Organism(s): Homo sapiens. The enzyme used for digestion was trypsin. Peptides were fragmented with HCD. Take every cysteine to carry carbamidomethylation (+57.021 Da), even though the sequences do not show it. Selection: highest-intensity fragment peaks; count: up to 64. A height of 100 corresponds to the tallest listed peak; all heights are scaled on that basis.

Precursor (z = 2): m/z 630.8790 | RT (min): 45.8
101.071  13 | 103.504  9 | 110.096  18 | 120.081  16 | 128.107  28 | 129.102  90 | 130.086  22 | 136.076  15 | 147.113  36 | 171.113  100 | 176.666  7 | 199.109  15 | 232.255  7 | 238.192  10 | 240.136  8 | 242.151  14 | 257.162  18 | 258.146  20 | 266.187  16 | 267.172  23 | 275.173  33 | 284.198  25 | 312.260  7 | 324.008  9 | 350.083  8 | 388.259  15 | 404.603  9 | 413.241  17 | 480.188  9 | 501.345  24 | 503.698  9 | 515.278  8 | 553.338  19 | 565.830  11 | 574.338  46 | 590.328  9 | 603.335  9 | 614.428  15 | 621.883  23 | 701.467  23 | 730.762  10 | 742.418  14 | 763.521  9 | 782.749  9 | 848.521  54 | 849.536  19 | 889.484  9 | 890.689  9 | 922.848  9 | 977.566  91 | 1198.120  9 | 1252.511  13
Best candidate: [+42.0106]-LKEFSILLQK, very high, 99%
Elemental formula: C60H101N13O16; Calculated monoisotopic mass: 1259.7489 Da; Mass error: -4.3 ppm; Explained intensity: 61%; Bond coverage: 9 of 9; Protein's organism: Homo sapiens; Order not shown by the fragments: none
Annotated peaks: 977.566 y8, 129.102 y1-18, 848.521 y7, 147.113 y1, 275.173 y2, 128.107 a1, 284.198 b2, 501.345 y4, 701.467 y6, 267.172 b2-17, 621.883 precursor-18^2, 130.086 y1-17, 258.146 y2-17, 553.338 y9^2, 257.162 y2-18, 413.241 b3, 120.081 imm(F), 266.187 b2-18, 388.259 y3, 614.428 y5, 742.418 b6-18, 242.151 LQ internal, 101.071 imm(Q)